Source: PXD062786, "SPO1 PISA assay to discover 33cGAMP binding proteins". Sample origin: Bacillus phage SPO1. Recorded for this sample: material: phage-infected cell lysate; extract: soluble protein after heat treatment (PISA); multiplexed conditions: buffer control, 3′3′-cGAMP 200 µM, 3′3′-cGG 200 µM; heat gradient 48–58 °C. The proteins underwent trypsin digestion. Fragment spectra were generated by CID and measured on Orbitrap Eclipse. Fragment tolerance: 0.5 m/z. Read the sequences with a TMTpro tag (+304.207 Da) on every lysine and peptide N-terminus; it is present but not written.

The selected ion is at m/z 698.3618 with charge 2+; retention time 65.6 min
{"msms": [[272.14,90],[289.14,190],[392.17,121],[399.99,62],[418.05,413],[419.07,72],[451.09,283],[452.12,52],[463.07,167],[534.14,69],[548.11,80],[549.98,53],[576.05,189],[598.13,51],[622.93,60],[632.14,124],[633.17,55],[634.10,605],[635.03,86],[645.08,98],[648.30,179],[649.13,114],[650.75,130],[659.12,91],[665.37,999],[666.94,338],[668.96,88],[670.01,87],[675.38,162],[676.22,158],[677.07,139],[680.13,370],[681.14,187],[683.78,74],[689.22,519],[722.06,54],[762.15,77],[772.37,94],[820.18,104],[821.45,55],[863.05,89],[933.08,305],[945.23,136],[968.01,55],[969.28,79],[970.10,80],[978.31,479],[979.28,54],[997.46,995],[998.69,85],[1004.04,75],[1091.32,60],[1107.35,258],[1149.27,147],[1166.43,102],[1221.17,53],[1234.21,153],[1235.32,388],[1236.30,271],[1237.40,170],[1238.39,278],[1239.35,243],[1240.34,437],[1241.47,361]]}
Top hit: SAIWTDENR
Match confidence: very strong
Alternatives: -
Modifications: only the fixed ones
Error: -1.7 ppm
Bond coverage: 6 of 8
Precursor neutral mass: 1394.709 Da
Order taken from the database: T5-D6, N8-R9
Matched peaks: 418.05 = y3; 634.10 = y5; 820.18 = y6; 933.08 = y7; 392.17 = b1; 463.07 = b2; 576.05 = b3; 762.15 = b4; 978.31 = b6; 1107.35 = b7; 399.99 = y3-H2O; 548.11 = a3; 689.22 = precursor-H2O²⁺; 419.07 = y3 13C; 635.03 = y5 13C; 979.28 = b6 13C